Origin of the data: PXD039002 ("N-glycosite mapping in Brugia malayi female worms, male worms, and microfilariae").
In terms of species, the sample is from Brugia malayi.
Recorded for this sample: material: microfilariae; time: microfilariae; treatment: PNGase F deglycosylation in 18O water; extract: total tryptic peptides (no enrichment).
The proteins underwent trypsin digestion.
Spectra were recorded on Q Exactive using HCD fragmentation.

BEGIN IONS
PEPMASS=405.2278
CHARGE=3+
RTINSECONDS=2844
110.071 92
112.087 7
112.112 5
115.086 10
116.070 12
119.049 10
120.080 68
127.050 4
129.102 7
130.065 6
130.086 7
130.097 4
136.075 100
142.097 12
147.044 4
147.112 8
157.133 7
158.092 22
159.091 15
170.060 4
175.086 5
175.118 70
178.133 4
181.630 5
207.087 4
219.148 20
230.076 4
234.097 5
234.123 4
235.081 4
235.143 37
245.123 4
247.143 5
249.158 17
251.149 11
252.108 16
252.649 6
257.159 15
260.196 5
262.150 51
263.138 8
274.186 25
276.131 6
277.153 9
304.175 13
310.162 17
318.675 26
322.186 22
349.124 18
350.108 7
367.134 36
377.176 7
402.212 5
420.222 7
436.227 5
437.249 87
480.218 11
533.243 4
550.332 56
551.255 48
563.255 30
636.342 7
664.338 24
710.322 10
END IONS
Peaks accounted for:
ion	m/z
y1 +R	175.118
y2 +V	274.186
y3 +Y	437.249
y4 +L	550.332
b3 +ALH	322.186
b4 +N	436.227
b5 +D	551.255
b5(2+)	276.131
b6 +I	664.338
y1-17	158.092
y2-17	257.159
y3-17	420.222
b3-18	304.175
b5-18	533.243
a2	157.133
a6	636.342
internal-ND	230.076
internal-YV-28	235.143
internal-LY-28	249.158
internal-LH	251.149
internal-HN	252.108
internal-YV	263.138
internal-LY	277.153
internal-HND	367.134
internal-LHND	480.218
imm H	110.071
imm R-17	112.087
imm Y	136.075
Putative peptide: ALHNDILYVR
Assignment confidence: 99%
Elemental formula: C55H88N16O15; Monoisotopic mass: 1212.6615 Da; Precursor mass error: +0.1 ppm; Intensity explained: 65%; Backbone bonds with an ion: 7 of 9; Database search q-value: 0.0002; Stretches of unproven order: A1-H3